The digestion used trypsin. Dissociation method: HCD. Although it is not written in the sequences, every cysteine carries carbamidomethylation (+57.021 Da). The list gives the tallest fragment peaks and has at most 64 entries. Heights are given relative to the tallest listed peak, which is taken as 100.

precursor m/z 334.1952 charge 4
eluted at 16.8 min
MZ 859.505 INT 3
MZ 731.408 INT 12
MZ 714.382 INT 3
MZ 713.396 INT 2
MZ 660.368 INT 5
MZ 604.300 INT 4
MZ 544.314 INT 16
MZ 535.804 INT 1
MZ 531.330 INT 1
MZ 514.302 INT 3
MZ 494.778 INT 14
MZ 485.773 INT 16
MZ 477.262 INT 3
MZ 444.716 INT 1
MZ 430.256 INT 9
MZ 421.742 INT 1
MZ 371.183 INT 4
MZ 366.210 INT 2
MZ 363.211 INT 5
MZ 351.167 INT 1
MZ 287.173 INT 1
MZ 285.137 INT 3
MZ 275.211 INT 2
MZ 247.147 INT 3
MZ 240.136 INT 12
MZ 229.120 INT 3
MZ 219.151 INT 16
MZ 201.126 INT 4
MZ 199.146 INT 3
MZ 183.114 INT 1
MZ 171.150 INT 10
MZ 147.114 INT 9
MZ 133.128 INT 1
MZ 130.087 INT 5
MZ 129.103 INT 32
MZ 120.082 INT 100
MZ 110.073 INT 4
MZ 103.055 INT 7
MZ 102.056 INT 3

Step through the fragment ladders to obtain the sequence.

Precursor m/z 334.1952, charge 4+, neutral mass 1332.752 Da.

y ions in order from the C-terminus, measured from water plus a proton (19.018):
y1 147.114: +128.096 = K
y2 275.211: +128.097 = K
y4 531.330: +256.119 = a mass that would fit Q + Q
y5 660.368: +129.038 = E
y6 731.408: +71.040 = A
y7 859.505: +128.097 = K
From the end of the y ladder to the whole peptide (MH+): 474.25 = an open gap

Putting the steps together: <gap 474.25>KAE<gap 256.119>KK. This is not a full sequence.

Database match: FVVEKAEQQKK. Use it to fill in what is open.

FVVE accounts for the 474.25 gap (calc. 474.248).
QQ accounts for the 256.119 gap (calc. 256.117).
Peptide mass: 1332.740 Da (calculated).

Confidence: 0.99
Marked peaks:
ion	m/z
Imm-F	120.082
y1-H2O	129.103
a2	219.151
y9²⁺	544.314
y8-H2O²⁺	485.773
y8²⁺	494.778
y6	731.408
int(VV-CO)	171.150
y7²⁺	430.256
y1	147.114
y9³⁺	363.211
y5	660.368
y1-NH3	130.087
int(VE-CO)	201.126
b2	247.147
Imm-E	102.056
y7	859.505
int(VE)	229.120
int(VV)	199.146
y6-NH3	714.382
y4-NH3	514.302
y6²⁺	366.210
y6-H2O	713.396
y2	275.211
y7³⁺	287.173
y7-NH3²⁺	421.742
y9-NH3²⁺	535.804
y4	531.330